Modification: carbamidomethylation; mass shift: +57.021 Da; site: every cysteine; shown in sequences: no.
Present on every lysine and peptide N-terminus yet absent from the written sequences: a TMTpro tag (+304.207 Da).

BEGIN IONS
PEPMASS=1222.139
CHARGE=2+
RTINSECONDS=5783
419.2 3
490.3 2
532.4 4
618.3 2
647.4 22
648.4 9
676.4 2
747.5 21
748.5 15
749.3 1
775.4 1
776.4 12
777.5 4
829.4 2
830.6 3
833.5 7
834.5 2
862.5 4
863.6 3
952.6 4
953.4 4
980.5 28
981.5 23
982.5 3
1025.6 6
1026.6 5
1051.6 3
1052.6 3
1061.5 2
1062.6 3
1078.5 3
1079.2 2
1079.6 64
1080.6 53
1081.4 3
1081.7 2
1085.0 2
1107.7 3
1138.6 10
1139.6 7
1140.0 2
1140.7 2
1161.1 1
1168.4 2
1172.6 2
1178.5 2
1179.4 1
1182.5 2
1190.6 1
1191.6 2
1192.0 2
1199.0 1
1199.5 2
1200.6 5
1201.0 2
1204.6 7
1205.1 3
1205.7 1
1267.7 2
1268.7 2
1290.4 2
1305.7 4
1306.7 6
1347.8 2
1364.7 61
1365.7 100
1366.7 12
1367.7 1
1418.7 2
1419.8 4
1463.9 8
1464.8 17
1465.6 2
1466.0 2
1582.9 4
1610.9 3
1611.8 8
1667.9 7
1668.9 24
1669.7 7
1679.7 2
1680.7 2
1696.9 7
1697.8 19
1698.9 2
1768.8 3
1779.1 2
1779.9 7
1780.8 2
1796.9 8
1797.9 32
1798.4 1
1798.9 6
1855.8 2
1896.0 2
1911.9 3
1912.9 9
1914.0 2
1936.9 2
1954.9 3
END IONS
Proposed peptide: NLDEGFVPELYDASVLTTR - 99%
Mods: only the fixed ones | Chemical formula: C103[13C]7H172N24[15N]2O36 | Intensity explained: 52% | Order not fixed by the main ion series: P8-E9, S14-V15, L16-R19
Peak assignments: b1 419.2, y4 490.3, b2 532.4, b3 647.4, b3+i 648.4, y6 676.4, y7 747.5, b4 776.4, b4+i 777.5, b5 833.5, b5+i 834.5, y8 862.5, y8+i 863.6, a6 952.6, b6 980.5, y9 1025.6, a7 1051.6, b7-NH3 1062.6, b7 1079.6, b7+i 1080.6, y10 1138.6, y10+i 1139.6, b9 1305.7, y12-NH3 1347.8, y12 1364.7, y13 1463.9, y14 1610.9, y15 1667.9, a12 1668.9, b12 1696.9, y16-NH3 1779.9, y16-NH3+i 1780.8, y16 1796.9, y17 1911.9

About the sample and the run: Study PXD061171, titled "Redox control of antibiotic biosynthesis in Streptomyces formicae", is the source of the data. The analysed material came from Streptomyces formicae. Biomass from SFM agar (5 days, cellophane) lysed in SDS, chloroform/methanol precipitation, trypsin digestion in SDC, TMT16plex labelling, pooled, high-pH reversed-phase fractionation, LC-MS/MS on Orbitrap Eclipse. Sample details: material: whole-cell biomass; medium: SFM agar; time: 5 days growth. Proteolytic enzyme: trypsin. Mass spectrometer: Orbitrap Eclipse. Fragmentation method: CID. The fragment scans are low resolution (about ±0.5 m/z).